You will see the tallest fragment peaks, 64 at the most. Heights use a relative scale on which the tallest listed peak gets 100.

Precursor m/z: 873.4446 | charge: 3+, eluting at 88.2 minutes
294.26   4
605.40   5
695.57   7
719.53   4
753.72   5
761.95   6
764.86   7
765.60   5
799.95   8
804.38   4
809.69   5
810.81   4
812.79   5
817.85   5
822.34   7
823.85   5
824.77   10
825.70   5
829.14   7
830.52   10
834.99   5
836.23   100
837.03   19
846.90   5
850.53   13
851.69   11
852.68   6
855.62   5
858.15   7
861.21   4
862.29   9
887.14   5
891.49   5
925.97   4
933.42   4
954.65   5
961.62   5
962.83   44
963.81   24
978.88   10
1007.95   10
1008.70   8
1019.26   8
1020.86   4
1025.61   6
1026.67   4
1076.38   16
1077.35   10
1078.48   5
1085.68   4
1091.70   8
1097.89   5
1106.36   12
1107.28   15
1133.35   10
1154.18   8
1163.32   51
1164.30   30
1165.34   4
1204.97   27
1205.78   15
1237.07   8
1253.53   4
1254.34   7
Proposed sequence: IPGSINIPLDEVGEALQMNPVDFK and a sodium ion in place of a proton (+21.982 Da), position not fixed by the fragments
Reliability: 0.90
Protein: Thiosulfate sulfurtransferase/rhodanese-like domain-containing protein 3 (Tstd3, Q9D0B5) | Location: 73-96 | Species: Mus musculus | Precursor neutral mass: 2617.312 Da
Identified fragments: 294.26 y2 | 605.40 y5 | 695.57 b7 | 719.53 y6 | 799.95 y14(2+) | 850.53 y7 | 961.62 y8-17 | 962.83 y17(2+) | 1007.95 b19(2+) | 1019.26 y18(2+) | 1020.86 b10 | 1076.38 y19(2+) | 1091.70 y9 | 1154.18 b22-18(2+) | 1163.32 b22(2+) | 1204.97 y22(2+)

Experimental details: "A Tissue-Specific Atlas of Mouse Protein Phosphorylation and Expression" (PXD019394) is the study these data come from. The sample was prepared from Mus musculus. Experimental condition: run type: fraction series; material: brain; extract: whole proteome, in-gel tryptic digest; fraction: 12. The protease used was trypsin. These are CID spectra acquired on LTQ Orbitrap. Low-resolution MS/MS; allow 0.5 m/z on fragment masses.